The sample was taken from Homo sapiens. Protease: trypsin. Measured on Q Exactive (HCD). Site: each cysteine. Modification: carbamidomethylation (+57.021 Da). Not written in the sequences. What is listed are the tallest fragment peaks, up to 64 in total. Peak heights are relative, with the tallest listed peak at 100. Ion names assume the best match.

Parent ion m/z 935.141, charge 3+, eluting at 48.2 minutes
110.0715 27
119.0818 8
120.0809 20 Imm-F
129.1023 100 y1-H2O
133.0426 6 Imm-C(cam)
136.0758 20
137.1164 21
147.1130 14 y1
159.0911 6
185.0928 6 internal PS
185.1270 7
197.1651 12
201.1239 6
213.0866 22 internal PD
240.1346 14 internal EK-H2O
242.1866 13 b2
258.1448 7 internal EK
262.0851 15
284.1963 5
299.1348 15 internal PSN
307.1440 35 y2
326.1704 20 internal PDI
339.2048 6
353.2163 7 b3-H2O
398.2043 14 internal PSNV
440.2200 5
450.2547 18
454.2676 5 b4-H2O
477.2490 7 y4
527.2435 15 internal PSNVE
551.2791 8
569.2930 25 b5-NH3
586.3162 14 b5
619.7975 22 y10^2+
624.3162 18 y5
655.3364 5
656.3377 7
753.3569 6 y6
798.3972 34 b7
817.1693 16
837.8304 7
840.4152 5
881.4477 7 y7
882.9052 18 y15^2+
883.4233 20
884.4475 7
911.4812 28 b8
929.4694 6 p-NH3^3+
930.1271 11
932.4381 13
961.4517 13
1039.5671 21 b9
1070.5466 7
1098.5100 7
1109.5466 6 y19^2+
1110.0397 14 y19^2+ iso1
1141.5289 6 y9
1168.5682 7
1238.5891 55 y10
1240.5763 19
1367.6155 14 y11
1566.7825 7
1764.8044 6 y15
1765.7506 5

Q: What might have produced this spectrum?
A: KLETNPDIKPSNVEPMEKEFGLCK (99%)

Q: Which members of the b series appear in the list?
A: b2, b5, b7, b8 and b9.